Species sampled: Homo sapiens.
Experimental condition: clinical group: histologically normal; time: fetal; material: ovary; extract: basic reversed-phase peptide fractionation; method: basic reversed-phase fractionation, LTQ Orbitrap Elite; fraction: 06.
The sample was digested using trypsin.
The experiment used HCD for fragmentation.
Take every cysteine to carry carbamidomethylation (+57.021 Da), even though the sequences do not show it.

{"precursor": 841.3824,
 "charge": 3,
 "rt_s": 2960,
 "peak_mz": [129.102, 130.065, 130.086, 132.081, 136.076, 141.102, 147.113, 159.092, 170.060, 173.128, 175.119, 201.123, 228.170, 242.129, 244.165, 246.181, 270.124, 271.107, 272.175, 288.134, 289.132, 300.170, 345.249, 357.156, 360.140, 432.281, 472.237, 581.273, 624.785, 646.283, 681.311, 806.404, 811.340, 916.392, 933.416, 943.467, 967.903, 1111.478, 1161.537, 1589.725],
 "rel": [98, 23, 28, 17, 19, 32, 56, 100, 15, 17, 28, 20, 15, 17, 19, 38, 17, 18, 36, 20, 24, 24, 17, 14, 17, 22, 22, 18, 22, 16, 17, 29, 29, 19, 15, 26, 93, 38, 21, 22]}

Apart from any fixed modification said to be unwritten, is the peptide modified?
No reportable modification.

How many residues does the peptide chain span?
Its length is 21 residues.

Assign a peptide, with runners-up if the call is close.
WTEECKVLDAESMHDCVSVVK
Certainty: high, 99%

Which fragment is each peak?
y1-H2O at 129.102, y1-NH3 at 130.086, y1 at 147.113, imm W at 159.092, y3^2 at 173.128, y2-H2O at 228.170, y2 at 246.181, b2-H2O at 270.124, b2 at 288.134, internal-CK at 289.132, y3 at 345.249, internal-TEE at 360.140, y4 at 432.281, y8^2 at 472.237, b9^2 at 581.273, b11^2 at 681.311, y7 at 806.404, b15^2 at 916.392, b7 at 933.416, y8 at 943.467, b9 at 1161.537, y14 at 1589.725

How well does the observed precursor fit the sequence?
The theoretical value, m/z 841.3835, yields a relative error of -1.3 ppm.